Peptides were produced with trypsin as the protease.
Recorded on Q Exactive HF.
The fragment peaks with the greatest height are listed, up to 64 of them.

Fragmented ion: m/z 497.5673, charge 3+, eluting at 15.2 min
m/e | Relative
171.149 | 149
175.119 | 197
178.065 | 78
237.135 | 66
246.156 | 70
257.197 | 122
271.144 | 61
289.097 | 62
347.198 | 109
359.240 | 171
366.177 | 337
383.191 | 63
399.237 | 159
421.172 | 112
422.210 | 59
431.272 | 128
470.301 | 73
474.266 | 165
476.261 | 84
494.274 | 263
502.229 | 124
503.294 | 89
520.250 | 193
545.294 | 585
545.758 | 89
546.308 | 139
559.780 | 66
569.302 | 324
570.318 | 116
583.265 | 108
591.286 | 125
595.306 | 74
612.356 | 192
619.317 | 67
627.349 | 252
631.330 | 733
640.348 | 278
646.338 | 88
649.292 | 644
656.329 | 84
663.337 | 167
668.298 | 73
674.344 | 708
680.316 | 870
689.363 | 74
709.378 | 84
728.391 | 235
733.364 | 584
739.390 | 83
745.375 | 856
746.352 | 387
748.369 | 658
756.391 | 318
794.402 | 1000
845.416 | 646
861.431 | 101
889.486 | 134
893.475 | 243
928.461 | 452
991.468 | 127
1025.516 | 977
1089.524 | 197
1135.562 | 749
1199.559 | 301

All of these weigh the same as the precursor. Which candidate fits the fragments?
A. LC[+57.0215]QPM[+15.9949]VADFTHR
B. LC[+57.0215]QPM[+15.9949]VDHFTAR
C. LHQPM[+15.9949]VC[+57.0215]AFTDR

Option B. b and y ion matches: 4 for A, 8 for B and 2 for C.

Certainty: 99%
Assigned peaks:
175.119 → y1
246.156 → y2
347.198 → y3
494.274 → y4
631.330 → y5
746.352 → y6
845.416 → y7
1089.524 → y9
476.261 → y4-18
928.461 → y8-64
1025.516 → y9-64
1199.559 → y10-18
Likely interfering peptide: VHEPGEVAEADLAR/3 at m/z 498.25, with b2 237.135, y3 359.240, b3 366.177, y4 474.266, b5 520.250, b6 649.292, y6 674.344